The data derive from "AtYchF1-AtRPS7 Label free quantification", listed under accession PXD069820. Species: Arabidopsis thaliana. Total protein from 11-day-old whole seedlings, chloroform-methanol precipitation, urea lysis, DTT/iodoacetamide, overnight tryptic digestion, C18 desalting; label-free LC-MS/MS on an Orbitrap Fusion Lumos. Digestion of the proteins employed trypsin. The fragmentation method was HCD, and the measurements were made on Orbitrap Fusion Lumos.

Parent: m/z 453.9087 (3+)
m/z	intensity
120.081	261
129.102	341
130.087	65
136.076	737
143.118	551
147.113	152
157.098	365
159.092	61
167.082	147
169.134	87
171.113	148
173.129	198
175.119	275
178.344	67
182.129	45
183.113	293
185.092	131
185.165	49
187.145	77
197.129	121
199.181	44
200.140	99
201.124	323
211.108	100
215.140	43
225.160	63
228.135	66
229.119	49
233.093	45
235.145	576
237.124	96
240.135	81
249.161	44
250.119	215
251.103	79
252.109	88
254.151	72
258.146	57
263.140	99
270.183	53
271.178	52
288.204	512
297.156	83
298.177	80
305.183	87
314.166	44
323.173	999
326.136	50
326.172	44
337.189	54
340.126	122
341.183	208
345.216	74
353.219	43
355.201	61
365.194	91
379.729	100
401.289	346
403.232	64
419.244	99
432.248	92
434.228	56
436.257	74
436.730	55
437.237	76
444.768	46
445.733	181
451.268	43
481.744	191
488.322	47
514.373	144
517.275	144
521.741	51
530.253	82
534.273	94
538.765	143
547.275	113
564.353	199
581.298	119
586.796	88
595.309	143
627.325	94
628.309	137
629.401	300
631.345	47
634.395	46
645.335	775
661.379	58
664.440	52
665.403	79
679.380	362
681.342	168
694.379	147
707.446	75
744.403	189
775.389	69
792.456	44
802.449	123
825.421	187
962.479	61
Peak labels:
143.118,a2
129.102,y1-H2O
201.124,y2-NH3
120.081,F immonium
481.744,y8(2+)
825.421,y7
147.113,y1
171.113,b2
694.379,y6
595.309,y10(2+)
538.765,y9(2+)
581.298,y5
200.140,y2-H2O
586.796,y10-NH3(2+)
305.183,y3
530.253,y9-NH3(2+)
130.087,y1-NH3
962.479,y8
434.228,y4
Putative peptide: GLINHMLFESAK
How sure: confident
PTMs: none
Chemical formula: C61H98N16O17S
Monoisotopic mass: 1358.7017 Da
Error: +1.9 ppm
Cleavages seen: 9 of 11
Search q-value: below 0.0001
Observed mass: 1358.704 Da
Order not shown by the fragments: G1-L2, S10-A11